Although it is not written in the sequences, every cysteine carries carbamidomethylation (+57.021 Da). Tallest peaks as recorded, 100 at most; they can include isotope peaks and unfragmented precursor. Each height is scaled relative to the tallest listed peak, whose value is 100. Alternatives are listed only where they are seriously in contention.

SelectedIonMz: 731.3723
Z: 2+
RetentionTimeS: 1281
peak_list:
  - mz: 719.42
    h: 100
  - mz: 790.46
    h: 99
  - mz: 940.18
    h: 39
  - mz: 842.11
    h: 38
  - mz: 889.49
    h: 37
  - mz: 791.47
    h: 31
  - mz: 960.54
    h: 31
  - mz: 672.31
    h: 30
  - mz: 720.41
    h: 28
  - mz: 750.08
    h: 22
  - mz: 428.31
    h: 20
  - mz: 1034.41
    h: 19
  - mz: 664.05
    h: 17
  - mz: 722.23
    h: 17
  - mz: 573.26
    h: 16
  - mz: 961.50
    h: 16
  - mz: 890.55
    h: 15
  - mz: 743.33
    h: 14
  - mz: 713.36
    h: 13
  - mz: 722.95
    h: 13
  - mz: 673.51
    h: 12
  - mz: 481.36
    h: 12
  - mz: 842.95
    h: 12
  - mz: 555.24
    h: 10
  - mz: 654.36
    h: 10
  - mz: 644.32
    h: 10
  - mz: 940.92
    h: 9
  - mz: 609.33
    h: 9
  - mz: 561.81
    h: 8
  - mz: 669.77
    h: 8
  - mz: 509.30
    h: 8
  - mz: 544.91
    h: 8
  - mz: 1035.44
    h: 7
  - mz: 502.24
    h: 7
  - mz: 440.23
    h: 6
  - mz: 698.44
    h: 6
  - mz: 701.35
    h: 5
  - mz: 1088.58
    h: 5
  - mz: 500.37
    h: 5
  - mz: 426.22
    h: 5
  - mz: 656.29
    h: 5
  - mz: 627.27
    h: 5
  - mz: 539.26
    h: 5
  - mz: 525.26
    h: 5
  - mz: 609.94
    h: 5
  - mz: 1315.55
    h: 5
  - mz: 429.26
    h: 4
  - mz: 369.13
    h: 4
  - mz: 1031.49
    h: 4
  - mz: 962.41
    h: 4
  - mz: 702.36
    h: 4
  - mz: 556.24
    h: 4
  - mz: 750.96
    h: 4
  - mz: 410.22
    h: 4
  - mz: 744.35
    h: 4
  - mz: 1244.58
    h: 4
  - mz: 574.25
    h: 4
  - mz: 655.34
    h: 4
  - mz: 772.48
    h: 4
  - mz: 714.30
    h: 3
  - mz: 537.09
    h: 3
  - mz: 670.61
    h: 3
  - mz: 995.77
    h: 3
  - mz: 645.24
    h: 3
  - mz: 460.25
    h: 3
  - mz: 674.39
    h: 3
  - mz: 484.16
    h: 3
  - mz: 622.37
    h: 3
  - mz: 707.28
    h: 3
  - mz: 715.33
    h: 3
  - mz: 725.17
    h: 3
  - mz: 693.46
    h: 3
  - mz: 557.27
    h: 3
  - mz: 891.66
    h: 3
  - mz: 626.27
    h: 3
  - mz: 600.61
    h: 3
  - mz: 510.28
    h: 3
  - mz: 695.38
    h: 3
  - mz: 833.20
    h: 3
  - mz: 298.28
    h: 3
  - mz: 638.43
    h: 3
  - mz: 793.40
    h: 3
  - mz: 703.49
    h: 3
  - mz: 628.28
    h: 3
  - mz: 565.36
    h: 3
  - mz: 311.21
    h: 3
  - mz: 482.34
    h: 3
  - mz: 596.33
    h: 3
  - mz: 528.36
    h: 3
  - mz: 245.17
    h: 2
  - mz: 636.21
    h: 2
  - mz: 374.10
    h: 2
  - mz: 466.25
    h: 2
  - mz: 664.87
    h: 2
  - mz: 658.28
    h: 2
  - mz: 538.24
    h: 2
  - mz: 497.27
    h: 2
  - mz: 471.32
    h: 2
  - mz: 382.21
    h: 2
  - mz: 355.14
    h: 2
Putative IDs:
#1 DEEGAAVAPGHPLAK (confidence 0.99)
PTMs: none
Mass error: +2.8 ppm
Intensity explained: 60%
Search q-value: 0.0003
Order taken from the database: D1-E2, G4-A5, P12-L13
Peak identities:
245.17  b2
374.10  b3
428.31  y4
429.26  y4 M+1
484.16  b5-H2O
502.24  b5
555.24  b6-H2O
556.24  b6-H2O M+1
565.36  y5
573.26  b6
574.25  b6 M+1
609.33  y13^2+
622.37  y6
644.32  a7
654.36  b7-H2O
655.34  b7-H2O M+1
672.31  b7
673.51  b7 M+1
719.42  y7
720.41  y7 M+1
722.23  precursor-H2O^2+
743.33  b8
744.35  b8 M+1
772.48  y8-H2O
790.46  y8
791.47  y8 M+1
889.49  y9
890.55  y9 M+1
960.54  y10
961.50  y10 M+1
1034.41  b11
1035.44  b11 M+1
1088.58  y12
1244.58  b13
1315.55  b14

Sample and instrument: Recorded for this sample: run type: standard; material: synthetic tryptic peptide pool. For these measurements the instrument was Orbitrap Fusion ETD and fragmentation was done by CID. MS2 resolution: low (0.5 m/z tolerance). The sample consists of synthetic peptides.